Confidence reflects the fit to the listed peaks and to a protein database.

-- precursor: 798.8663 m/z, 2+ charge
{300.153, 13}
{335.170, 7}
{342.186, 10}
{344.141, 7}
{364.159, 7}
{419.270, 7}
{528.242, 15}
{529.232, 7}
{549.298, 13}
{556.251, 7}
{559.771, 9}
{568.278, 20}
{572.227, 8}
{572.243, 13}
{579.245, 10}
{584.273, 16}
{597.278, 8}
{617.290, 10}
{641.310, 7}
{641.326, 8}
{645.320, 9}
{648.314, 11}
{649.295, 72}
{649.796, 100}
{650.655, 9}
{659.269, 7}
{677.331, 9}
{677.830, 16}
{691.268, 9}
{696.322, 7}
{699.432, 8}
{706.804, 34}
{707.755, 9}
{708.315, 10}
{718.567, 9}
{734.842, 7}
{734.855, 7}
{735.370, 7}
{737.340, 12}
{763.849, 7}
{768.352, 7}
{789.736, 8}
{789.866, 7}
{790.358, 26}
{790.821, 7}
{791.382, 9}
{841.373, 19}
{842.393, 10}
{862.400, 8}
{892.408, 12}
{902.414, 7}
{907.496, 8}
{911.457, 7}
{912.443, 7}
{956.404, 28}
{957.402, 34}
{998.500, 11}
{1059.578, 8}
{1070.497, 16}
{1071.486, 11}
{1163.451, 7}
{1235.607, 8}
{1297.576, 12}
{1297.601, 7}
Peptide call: ALDPMLDDSVM[+15.9949]FAR - 0.80
Precursor neutral mass: 1595.718 Da
Fragment assignments:
b3	300.15
int. LDD	344.14
b5	528.24
y11-CH4SO 2+	617.29
b6	641.33
y11 2+	649.30
y11 2+ isotope	649.80
y12 2+	706.80
prec-H2O 2+	789.87
prec-NH3 2+	790.36
y7	841.37
y8-CH4SO	892.41
y8	956.40
y8 isotope	957.40
y11	1297.58

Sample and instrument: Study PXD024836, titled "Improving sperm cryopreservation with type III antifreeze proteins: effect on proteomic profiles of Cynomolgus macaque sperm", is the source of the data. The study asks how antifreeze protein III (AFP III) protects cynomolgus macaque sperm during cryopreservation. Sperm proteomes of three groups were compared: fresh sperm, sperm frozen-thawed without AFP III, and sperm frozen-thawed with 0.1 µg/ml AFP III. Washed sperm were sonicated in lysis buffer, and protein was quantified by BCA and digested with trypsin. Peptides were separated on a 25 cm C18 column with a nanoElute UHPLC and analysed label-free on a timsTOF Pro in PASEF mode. Enzyme used for proteolysis: trypsin. The instrument used was timsTOF Pro.